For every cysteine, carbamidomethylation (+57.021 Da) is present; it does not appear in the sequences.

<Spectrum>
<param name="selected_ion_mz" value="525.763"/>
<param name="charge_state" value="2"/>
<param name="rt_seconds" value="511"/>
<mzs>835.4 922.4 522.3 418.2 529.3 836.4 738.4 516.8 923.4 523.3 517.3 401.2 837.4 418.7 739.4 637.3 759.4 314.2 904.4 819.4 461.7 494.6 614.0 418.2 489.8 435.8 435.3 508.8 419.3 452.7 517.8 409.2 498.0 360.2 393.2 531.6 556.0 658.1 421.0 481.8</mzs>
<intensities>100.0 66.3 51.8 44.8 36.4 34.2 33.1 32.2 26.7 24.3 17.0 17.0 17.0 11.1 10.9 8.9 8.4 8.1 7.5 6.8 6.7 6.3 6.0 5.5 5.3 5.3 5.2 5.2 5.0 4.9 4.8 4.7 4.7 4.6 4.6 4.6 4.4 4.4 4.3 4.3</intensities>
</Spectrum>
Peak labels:
mz,ion
835.4,y7
922.4,y8
522.3,y4
418.2,y7^2
529.3,b5
836.4,y7 13C
738.4,y6
516.8,p-18^2
923.4,y8 13C
523.3,y4 13C
739.4,y6 13C
637.3,y5
904.4,y8-18
461.7,y8^2
First choice: KSPTDPSRY [very high]
Mods: none | Formula: C45H71N13O16 | Calculated mass: 1049.5142 Da | Bonds covered: 5 of 8 | Source protein: Gamma-enolase (ENO2, P09104) | Protein's organism: Homo sapiens

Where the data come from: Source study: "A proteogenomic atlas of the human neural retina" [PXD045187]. Biological source: Homo sapiens. Recorded for this sample: material: neural retina; clinical group: healthy (no visual impairment). Digestion enzyme: chymotrypsin. The measurements were made on timsTOF Pro 2. Low-resolution MS/MS; allow 0.5 m/z on fragment masses.